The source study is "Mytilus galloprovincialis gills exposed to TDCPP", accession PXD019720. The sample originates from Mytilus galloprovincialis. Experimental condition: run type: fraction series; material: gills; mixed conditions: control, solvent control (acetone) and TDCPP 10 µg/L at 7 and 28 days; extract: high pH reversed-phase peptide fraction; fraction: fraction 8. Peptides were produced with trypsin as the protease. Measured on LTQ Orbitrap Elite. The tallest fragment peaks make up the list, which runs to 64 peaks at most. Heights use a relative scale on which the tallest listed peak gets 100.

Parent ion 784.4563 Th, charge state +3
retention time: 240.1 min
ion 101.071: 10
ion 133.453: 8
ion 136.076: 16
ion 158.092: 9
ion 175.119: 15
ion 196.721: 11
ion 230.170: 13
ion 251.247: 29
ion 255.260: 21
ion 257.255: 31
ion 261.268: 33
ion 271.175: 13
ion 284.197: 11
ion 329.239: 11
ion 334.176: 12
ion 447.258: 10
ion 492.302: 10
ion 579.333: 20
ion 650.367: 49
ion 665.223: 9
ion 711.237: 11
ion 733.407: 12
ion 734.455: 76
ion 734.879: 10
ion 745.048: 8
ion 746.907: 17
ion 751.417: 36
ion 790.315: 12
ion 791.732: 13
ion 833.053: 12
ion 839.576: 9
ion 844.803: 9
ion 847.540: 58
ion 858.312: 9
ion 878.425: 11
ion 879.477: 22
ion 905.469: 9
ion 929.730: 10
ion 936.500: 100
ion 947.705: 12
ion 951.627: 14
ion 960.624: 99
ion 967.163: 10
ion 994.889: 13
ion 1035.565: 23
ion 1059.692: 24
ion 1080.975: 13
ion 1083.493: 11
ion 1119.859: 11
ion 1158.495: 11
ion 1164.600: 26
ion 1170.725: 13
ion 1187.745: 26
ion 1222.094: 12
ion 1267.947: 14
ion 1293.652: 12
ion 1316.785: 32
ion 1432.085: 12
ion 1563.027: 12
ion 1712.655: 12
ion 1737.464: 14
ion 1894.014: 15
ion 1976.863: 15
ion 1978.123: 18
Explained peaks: 101.071 = immonium Q, 136.076 = immonium Y, 158.092 = y1-NH3, 175.119 = y1, 230.170 = cleaved tag, 271.175 = y2-NH3, 284.197 = int ILG, 329.239 = b1, 334.176 = int GLY, 447.258 = int LGLY, 492.302 = b2, 579.333 = b3, 650.367 = b4, 733.407 = b5-H2O, 734.455 = y6, 751.417 = b5, 847.540 = y7, 879.477 = b6, 936.500 = b7, 960.624 = y8, 1035.565 = b8, 1059.692 = y9, 1164.600 = b9, 1170.725 = y10-NH3, 1187.745 = y10, 1316.785 = y11
Top candidate: (tmt)-VYSATQGVEQVILGLYIIR (confidence 99%)
Modifications: a TMT 6/10/11-plex tag on the N-terminus; Formula: C106[13C]4H180N25[15N]O30; Precursor mass error: +0.3 ppm; Share of listed intensity explained: 59%; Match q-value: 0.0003; Protein's organism: Mytilus galloprovincialis; Observed mass: 2350.347 Da; Residues the ladder does not order: G14-I18